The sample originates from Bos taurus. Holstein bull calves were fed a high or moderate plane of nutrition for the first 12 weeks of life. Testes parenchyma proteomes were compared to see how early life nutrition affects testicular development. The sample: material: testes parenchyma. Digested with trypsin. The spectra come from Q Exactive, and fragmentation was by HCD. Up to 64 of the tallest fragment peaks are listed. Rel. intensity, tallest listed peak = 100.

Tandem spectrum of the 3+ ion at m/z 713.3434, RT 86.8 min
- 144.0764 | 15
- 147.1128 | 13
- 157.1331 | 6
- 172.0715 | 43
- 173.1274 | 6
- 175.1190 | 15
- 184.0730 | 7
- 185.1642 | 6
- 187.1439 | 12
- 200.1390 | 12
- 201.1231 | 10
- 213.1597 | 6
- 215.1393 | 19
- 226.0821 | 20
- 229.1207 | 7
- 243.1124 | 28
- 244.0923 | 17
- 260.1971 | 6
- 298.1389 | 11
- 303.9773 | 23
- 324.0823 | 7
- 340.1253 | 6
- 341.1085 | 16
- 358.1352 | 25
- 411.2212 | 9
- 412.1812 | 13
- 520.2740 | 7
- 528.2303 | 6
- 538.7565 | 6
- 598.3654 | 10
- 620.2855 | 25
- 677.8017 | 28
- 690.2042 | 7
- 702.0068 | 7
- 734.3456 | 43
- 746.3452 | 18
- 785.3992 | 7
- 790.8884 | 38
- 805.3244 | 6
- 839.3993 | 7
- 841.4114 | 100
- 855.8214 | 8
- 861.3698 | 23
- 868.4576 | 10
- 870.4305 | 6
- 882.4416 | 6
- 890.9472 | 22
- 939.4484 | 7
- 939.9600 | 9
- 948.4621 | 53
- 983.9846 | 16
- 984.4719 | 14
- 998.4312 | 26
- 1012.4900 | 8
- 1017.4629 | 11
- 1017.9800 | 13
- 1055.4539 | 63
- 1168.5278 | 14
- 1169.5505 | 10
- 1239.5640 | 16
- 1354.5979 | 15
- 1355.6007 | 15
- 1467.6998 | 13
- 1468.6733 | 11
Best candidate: NGADVTLLDALGHDSSYYAR
Probability: 90%
Not ruled out: none found
Mods: none
Molecular formula: C92H140N26O33
Calculated mass: 2137.0076 Da
Precursor error: +0.4 ppm
Source protein: Uveal autoantigen with coiled-coil domains and ankyrin repeats protein (UACA, Q8HYY4)
Position in protein: 209-228
Taxon: Bos taurus
Precursor neutral mass: 2137.008 Da
Order taken from the database: S15-A19
Peak annotations:
- 144.0764 | 15 "a2"
- 147.1128 | 13 "?"
- 157.1331 | 6 "?"
- 172.0715 | 43 "b2"
- 173.1274 | 6 "int VT-28"
- 175.1190 | 15 "y1"
- 184.0730 | 7 "?"
- 185.1642 | 6 "?"
- 187.1439 | 12 "int TL-28"
- 200.1390 | 12 "?"
- 201.1231 | 10 "int VT"
- 213.1597 | 6 "?"
- 215.1393 | 19 "int TL"
- 226.0821 | 20 "b3-17"
- 229.1207 | 7 "?"
- 243.1124 | 28 "?"
- 244.0923 | 17 "int GAD"
- 260.1971 | 6 "?"
- 298.1389 | 11 "?"
- 303.9773 | 23 "?"
- 324.0823 | 7 "?"
- 340.1253 | 6 "b4-18"
- 341.1085 | 16 "b4-17"
- 358.1352 | 25 "b4"
- 411.2212 | 9 "?"
- 412.1812 | 13 "?"
- 520.2740 | 7 "?"
- 528.2303 | 6 "y9^2+"
- 538.7565 | 6 "?"
- 598.3654 | 10 "?"
- 620.2855 | 25 "y11^2+"
- 677.8017 | 28 "y12^2+"
- 690.2042 | 7 "?"
- 702.0068 | 7 "?"
- 734.3456 | 43 "y13^2+"
- 746.3452 | 18 "y6"
- 785.3992 | 7 "?"
- 790.8884 | 38 "y14^2+"
- 805.3244 | 6 "?"
- 839.3993 | 7 "?"
- 841.4114 | 100 "y15^2+"
- 855.8214 | 8 "?"
- 861.3698 | 23 "y7"
- 868.4576 | 10 "?"
- 870.4305 | 6 "?"
- 882.4416 | 6 "y16-17^2+"
- 890.9472 | 22 "y16^2+"
- 939.4484 | 7 "y17-18^2+"
- 939.9600 | 9 "?"
- 948.4621 | 53 "y17^2+"
- 983.9846 | 16 "y18^2+"
- 984.4719 | 14 "?"
- 998.4312 | 26 "y8"
- 1012.4900 | 8 "y19^2+"
- 1017.4629 | 11 "?"
- 1017.9800 | 13 "?"
- 1055.4539 | 63 "y9"
- 1168.5278 | 14 "y10"
- 1169.5505 | 10 "?"
- 1239.5640 | 16 "y11"
- 1354.5979 | 15 "y12"
- 1355.6007 | 15 "y12 isotope"
- 1467.6998 | 13 "?"
- 1468.6733 | 11 "?"